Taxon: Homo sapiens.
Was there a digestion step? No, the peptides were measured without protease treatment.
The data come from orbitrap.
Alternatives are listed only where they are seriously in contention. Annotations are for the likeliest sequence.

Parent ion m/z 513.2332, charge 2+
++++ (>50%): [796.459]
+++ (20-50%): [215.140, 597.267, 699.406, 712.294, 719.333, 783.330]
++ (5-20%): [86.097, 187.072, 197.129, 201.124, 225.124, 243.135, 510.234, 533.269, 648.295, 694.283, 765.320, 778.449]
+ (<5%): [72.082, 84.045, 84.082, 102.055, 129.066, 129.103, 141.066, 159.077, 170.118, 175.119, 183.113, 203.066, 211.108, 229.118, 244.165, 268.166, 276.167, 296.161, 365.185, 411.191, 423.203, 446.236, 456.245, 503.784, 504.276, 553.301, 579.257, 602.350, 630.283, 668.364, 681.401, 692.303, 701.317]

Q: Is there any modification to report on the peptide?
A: Yes, specifically oxidation on M7.

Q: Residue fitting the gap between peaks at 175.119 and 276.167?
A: The gap equals 101.048 and corresponds to threonine (T), which has a residue mass of 101.048.

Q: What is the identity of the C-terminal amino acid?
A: That is arginine (R).

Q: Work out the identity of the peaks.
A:
* 175.12 = y1
* 276.17 = y2
* 423.20 = y3
* 510.23 = y4
* 597.27 = y5
* 712.29 = y6
* 783.33 = y7
* 243.14 = b2
* 446.24 = y4-CH4SO
* 533.27 = y5-CH4SO
* 579.26 = y5-H2O
* 648.30 = y6-CH4SO
* 694.28 = y6-H2O
* 719.33 = y7-CH4SO
* 765.32 = y7-H2O
* 225.12 = b2-H2O
* 296.16 = b3-H2O
* 411.19 = b4-H2O
* 102.06 = a1
* 215.14 = a2
* 84.05 = imm E-H2O
* 86.10 = imm L/I

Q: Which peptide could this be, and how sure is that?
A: EIADSSM[+15.9949]TR
Probability correct: 99%
Other possibilities: none close

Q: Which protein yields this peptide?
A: Protein SON (SON, P18583), residues 349 to 357.

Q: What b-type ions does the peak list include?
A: b2.

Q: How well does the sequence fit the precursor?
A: +2.3 ppm, based on a calculated m/z of 513.2320.